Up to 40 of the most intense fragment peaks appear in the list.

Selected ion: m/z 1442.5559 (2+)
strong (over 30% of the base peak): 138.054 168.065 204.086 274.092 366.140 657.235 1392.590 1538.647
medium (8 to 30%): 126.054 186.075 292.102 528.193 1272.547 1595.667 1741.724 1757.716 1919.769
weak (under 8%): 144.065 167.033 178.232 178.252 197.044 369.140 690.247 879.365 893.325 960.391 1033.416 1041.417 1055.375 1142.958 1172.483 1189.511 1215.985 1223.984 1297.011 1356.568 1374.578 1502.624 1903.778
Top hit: not identified
Observed mass: 2883.097 Da

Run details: Conditions of this sample: organism: Homo sapiens; material: blood plasma, purified IgG; clinical group: benign prostatic hyperplasia; extract: HILIC N-glycopeptide enrichment. Digested with trypsin. Instrument and fragmentation method: Orbitrap Fusion Lumos, HCD.